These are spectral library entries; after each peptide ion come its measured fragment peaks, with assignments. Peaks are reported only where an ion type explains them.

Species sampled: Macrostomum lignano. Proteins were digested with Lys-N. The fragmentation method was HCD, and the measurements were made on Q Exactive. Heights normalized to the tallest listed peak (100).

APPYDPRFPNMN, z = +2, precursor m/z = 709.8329
MZ=104.053|INT=5 <imm M>
MZ=120.081|INT=10 <imm F>
MZ=133.061|INT=8 <y1>
MZ=136.076|INT=14 <imm Y>
MZ=141.102|INT=72 <a2>
MZ=167.118|INT=2 <internal PP-CO>
MZ=169.097|INT=37 <b2>
MZ=195.113|INT=4 <internal PP>
MZ=212.103|INT=4 <internal PN>
MZ=233.129|INT=10 <internal PY-CO>
MZ=254.162|INT=4 <internal PR>
MZ=261.124|INT=4 <internal PY>
MZ=264.101|INT=3 <y2>
MZ=266.150|INT=5 <b3>
MZ=358.177|INT=2 <internal PPY>
MZ=376.151|INT=11 <internal PYD>
MZ=401.230|INT=3 <internal PRF>
MZ=458.171|INT=2 <y4-NH3>
MZ=473.204|INT=20 <internal PPYD>
MZ=475.198|INT=4 <y4>
MZ=544.240|INT=2 <b5>
MZ=612.326|INT=5 <internal PRFPN>
MZ=622.267|INT=2 <y5>
MZ=625.786|INT=4 <y10 2+>
MZ=665.799|INT=5 <y11-NH3 2+>
MZ=674.312|INT=15 <y11 2+>
MZ=743.368|INT=4 <internal PRFPNM>
MZ=858.394|INT=33 <y7-NH3>
MZ=875.421|INT=100 <y7>
MZ=990.446|INT=2 <y8>
MZ=1153.508|INT=2 <y9>
MZ=1233.536|INT=5 <y10-NH3>
MZ=1250.563|INT=15 <y10>
Chance of being right: 99%

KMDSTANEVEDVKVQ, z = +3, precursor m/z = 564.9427
MZ=101.072|INT=20 <imm Q>
MZ=102.056|INT=100 <imm E>
MZ=129.066|INT=11 <y1-H2O>
MZ=130.050|INT=35 <y1-NH3>
MZ=147.077|INT=45 <y1>
MZ=229.119|INT=17 <y2-NH3>
MZ=246.145|INT=32 <y2>
MZ=327.240|INT=11 <internal VKV>
MZ=344.145|INT=34 <internal VED>
MZ=374.241|INT=63 <y3>
MZ=375.172|INT=16 <b3>
MZ=439.190|INT=13 <b8 2+>
MZ=442.267|INT=27 <internal DVKV>
MZ=472.241|INT=14 <internal EDVK>
MZ=473.309|INT=39 <y4>
MZ=545.239|INT=13 <b5-H2O>
MZ=563.249|INT=17 <b5>
MZ=571.310|INT=53 <y5-NH3>
MZ=588.337|INT=38 <y5>
MZ=616.278|INT=11 <b6-H2O>
MZ=634.288|INT=32 <b6>
MZ=699.369|INT=20 <y6-H2O>
MZ=717.379|INT=57 <y6>
MZ=731.306|INT=19 <b7-NH3>
MZ=748.331|INT=35 <b7>
MZ=859.363|INT=9 <b8-H2O>
MZ=860.348|INT=16 <b8-NH3>
MZ=877.374|INT=64 <b8>
Chance of being right: 99%

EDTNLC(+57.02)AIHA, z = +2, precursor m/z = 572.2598
MZ=102.056|INT=11 <a1>
MZ=110.072|INT=45 <imm H>
MZ=133.043|INT=3 <imm C(cam)>
MZ=198.088|INT=5 <internal TN-H2O>
MZ=200.140|INT=4 <internal NL-CO>
MZ=209.104|INT=12 <y2-H2O>
MZ=216.098|INT=17 <internal TN>
MZ=217.082|INT=13 <a2>
MZ=227.067|INT=22 <b2-H2O>
MZ=227.114|INT=100 <y2>
MZ=228.135|INT=3 <internal NL>
MZ=232.075|INT=8 <internal C(+57.02)A>
MZ=245.077|INT=15 <b2>
MZ=251.151|INT=8 <internal IH>
MZ=274.122|INT=3 <internal LC(+57.02)>
MZ=322.187|INT=9 <y3-H2O>
MZ=328.114|INT=11 <b3-H2O>
MZ=329.182|INT=7 <internal TNL>
MZ=340.198|INT=15 <y3>
MZ=345.159|INT=11 <internal LC(+57.02)A>
MZ=411.236|INT=21 <y4>
MZ=442.156|INT=8 <b4-H2O>
MZ=459.202|INT=3 <internal NLC(+57.02)A>
MZ=482.218|INT=8 <internal C(+57.02)AIH>
MZ=555.241|INT=9 <b5-H2O>
MZ=684.351|INT=13 <y6>
MZ=781.366|INT=4 <y7-NH3>
MZ=798.395|INT=5 <y7>
MZ=899.443|INT=3 <y8>
Chance of being right: 99%

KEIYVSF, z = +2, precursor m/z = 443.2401
MZ=120.081|INT=100 <imm F>
MZ=136.076|INT=21 <imm Y>
MZ=166.087|INT=87 <y1>
MZ=187.108|INT=3 <internal VS>
MZ=215.140|INT=5 <internal EI-CO>
MZ=230.150|INT=2 <a2>
MZ=235.108|INT=7 <y2-H2O>
MZ=235.144|INT=6 <internal YV-CO>
MZ=240.135|INT=8 <b2-H2O>
MZ=241.119|INT=2 <b2-NH3>
MZ=243.134|INT=4 <internal EI>
MZ=249.160|INT=5 <internal IY-CO>
MZ=253.119|INT=39 <y2>
MZ=258.145|INT=13 <b2>
MZ=263.139|INT=3 <internal YV>
MZ=277.155|INT=8 <internal IY>
MZ=334.176|INT=2 <y3-H2O>
MZ=343.234|INT=2 <a3>
MZ=350.171|INT=2 <internal YVS>
MZ=353.219|INT=8 <b3-H2O>
MZ=371.229|INT=11 <b3>
MZ=376.223|INT=2 <internal IYV>
MZ=406.198|INT=4 <internal EIY>
MZ=506.299|INT=4 <a4>
MZ=516.283|INT=3 <b4-H2O>
MZ=534.293|INT=15 <b4>
MZ=605.367|INT=7 <a5>
MZ=633.362|INT=10 <b5>
MZ=720.393|INT=3 <b6>
Chance of being right: 99%